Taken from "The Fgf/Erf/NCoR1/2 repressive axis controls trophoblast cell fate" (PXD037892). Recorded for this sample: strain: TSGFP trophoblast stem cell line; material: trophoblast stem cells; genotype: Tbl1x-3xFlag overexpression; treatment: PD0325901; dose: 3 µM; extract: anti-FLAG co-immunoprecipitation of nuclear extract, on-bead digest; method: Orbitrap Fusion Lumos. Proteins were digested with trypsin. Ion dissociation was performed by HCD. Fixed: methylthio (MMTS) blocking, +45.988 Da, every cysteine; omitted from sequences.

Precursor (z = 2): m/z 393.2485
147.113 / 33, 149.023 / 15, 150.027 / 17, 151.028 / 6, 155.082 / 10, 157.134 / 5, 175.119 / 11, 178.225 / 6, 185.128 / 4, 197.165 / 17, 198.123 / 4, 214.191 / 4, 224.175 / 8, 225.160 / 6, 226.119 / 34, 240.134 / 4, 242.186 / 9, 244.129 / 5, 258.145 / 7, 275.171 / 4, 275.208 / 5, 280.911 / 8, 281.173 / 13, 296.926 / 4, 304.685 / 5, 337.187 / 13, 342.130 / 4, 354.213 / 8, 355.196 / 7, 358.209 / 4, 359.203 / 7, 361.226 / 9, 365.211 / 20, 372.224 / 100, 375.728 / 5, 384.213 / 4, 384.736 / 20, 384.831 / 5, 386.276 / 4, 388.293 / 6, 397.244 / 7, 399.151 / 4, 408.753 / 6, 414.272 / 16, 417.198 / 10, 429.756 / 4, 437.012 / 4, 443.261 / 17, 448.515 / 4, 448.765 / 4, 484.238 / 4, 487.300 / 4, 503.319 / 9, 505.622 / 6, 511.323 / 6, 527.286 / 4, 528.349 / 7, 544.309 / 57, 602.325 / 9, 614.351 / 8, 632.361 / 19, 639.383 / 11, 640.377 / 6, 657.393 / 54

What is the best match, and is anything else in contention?
KLTAPQK
Match confidence: 99%

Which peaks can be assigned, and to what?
{"147.11": "y1", "198.12": "int PQ-CO", "214.19": "a2", "224.18": "b2-H2O", "225.16": "b2-NH3", "226.12": "int PQ", "242.19": "b2", "258.15": "y2-NH3", "275.17": "y2", "354.21": "y3-H2O", "355.20": "y3-NH3", "372.22": "y3", "384.74": "precursor-NH3(2+)", "386.28": "a4", "397.24": "b4-NH3", "414.27": "b4", "443.26": "y4", "511.32": "b5", "527.29": "y5-NH3", "544.31": "y5", "639.38": "b6", "657.39": "y6"}

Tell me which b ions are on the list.
b2, b4, b5 and b6.